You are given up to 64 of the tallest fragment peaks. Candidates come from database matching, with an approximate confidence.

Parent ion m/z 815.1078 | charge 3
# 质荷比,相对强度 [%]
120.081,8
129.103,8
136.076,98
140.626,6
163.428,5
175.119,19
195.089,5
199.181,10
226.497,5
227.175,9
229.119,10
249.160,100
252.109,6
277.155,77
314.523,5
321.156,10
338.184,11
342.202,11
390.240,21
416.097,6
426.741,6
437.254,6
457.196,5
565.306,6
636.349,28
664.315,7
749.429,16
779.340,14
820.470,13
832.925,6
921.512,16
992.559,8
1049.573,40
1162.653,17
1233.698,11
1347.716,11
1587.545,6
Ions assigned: y1 +R at 175.12, y2 +Y at 338.18, y3 +V at 437.25, y4 +Q at 565.31, y5 +A at 636.35, y6 +L at 749.43, y7 +A at 820.47, y8 +T at 921.51, y9 +A at 992.56, y10 +G at 1049.57, y11 +L at 1162.65, y12 +A at 1233.70, y13 +N at 1347.72, b2 +LY at 277.16, b3 +L at 390.24, y2-NH3 at 321.16, a2 at 249.16, int(GH) at 195.09, int(LI-CO) at 199.18, int(LI) at 227.18, int(ID) at 229.12, int(HN) at 252.11, int(LID) at 342.20, imm Y at 136.08
Leading candidate: LYLIDLGNGHNALGATALAQVYR
Conf.: 99%
Modifications: none
Chemical formula: C110H175N31O32
Theoretical neutral mass: 2442.3019 Da
Explained intensity: 87%
Backbone bonds with an ion: 15 of 22
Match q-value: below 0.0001
Protein match: Phosphoribosylformylglycinamidine synthase (purL, B4EZW3)
Location: 827-849
Observed mass: 2442.302 Da

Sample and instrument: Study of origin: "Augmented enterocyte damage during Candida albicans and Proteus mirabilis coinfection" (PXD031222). Organisms in this study: Candida albicans and Proteus mirabilis HI4320. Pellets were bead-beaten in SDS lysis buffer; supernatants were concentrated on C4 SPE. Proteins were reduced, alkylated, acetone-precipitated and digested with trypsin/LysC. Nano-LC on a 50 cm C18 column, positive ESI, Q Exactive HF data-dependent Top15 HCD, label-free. The sample: strain: HI4320; medium: KBM cell culture medium; treatment: none (unconditioned medium); time: 5 h. Enzyme: trypsin. What were the spectra measured on? Q Exactive HF.